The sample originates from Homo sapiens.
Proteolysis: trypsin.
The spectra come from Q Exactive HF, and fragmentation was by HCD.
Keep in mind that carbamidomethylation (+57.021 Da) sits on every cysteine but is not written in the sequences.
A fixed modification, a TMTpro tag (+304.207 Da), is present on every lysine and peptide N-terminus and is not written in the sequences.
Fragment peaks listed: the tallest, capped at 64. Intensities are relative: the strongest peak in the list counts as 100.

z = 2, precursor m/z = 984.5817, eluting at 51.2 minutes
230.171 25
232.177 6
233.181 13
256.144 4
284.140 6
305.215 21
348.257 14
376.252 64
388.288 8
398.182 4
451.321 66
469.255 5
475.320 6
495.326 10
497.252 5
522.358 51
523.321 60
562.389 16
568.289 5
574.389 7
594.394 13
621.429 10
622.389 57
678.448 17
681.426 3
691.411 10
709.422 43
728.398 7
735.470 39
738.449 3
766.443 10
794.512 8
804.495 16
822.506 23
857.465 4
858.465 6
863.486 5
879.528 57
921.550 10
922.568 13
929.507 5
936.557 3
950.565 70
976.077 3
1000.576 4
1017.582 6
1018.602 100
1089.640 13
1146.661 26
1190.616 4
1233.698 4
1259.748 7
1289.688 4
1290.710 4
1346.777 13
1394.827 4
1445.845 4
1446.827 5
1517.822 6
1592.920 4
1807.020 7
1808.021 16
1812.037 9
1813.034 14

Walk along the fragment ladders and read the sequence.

In neutral form, the 2+ precursor at m/z 984.5817 has a mass of 1967.149 Da.

y-ion ladder, read starting at the C-terminus, from H2O plus a proton (19.018):
y1 451.321: +432.303 = K(+304.21)
y2 522.358: +71.037 = A
y3 621.429: +99.071 = V
y4 678.448: +57.019 = G
y5 735.470: +57.022 = G
y6 921.550: +186.080 = W
y7 1018.602: +97.052 = P
y8 1089.640: +71.038 = A
y9 1146.661: +57.021 = G
y10 1259.748: +113.087 = L/I
y11 1346.777: +87.029 = S
y12 1445.845: +99.068 = V
y13 1592.920: +147.075 = F
Remainder from the last y ion to MH+: 375.24 = A with the terminal +304.21

b-ion series, N-terminus onward, starting at 1.007 (a proton):
b1 376.252: +375.245 = A with the terminal +304.21
b2 523.321: +147.069 = F
b3 622.389: +99.068 = V
b4 709.422: +87.033 = S
b5 822.506: +113.084 = L/I
b6 879.528: +57.022 = G
b7 950.565: +71.037 = A
b9 1233.698: +283.133 = perhaps P + W (order unknown)
b10 1290.710: +57.012 = G

The matching peptide is AFVSLGAPWGGVAK; 1967.149 Da is its calculated mass. Telling L from I takes more than these masses.

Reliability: 99%
Peak identities: 256.144 is int. PW-CO, 284.140 is int. PW, 305.215 is tag ion, 348.257 is a1, 376.252 is b1, 398.182 is int. PWGG, 451.321 is y1, 495.326 is a2, 497.252 is int. PWGGV, 522.358 is y2, 523.321 is b2, 568.289 is int. PWGGVA, 594.394 is a3, 621.429 is y3, 622.389 is b3, 678.448 is y4, 681.426 is a4, 691.411 is b4-H2O, 709.422 is b4, 735.470 is y5, 794.512 is a5, 804.495 is b5-H2O, 822.506 is b5, 879.528 is b6, 921.550 is y6, 922.568 is a7, 950.565 is b7, 976.077 is precursor-NH3²⁺, 1018.602 is y7, 1089.640 is y8, 1146.661 is y9, 1233.698 is b9, 1259.748 is y10, 1290.710 is b10, 1346.777 is y11, 1445.845 is y12, 1592.920 is y13